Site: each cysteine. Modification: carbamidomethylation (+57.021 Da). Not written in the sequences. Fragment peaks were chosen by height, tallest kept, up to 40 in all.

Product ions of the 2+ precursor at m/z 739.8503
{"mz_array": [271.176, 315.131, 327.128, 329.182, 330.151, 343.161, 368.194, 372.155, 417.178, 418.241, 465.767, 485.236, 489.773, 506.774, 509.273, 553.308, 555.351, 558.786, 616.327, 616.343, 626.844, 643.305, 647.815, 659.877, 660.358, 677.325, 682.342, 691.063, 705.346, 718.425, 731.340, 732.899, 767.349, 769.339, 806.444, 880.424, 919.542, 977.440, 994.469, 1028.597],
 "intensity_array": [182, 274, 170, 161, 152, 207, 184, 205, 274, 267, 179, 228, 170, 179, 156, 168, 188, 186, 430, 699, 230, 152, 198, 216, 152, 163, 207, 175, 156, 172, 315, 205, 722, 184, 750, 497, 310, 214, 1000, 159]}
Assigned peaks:
  767.35 y6
  880.42 y7
  994.47 y8
  682.34 y13++
  315.13 b4
  372.16 b5
  485.24 b6
  977.44 y8-NH3
  731.34 p-NH3++
  343.16 int(NID)
Candidates, best first: {"DAAGGLNIDM(ox)NMLK": "tentative", "DAAGGLNIDMNM(ox)LK": "tentative"}
Source protein: ABC transporter, ATP-binding protein (BruAb1_0941, Q57DH9)
Location: 128-141

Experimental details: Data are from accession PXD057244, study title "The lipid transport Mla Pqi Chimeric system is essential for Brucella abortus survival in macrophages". Organism of origin: Brucella abortus. The study characterises Mpc, a lipid transport complex with homology to the Mla and Pqi systems, in Brucella abortus, looking at its roles in envelope stress tolerance, macrophage survival and outer membrane vesicle lipid composition. This proteomics dataset is a Strep-tag pull-down of MpcA from a strain carrying chromosomal MpcA-StrepTag, used to identify its interaction partners. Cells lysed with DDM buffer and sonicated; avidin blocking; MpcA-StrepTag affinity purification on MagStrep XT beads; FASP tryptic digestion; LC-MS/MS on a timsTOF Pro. Recorded for this sample: material: cell lysate; extract: Strep-tag affinity pull-down of MpcA (MagStrep XT beads). The digesting enzyme was trypsin. The instrument used was timsTOF Pro.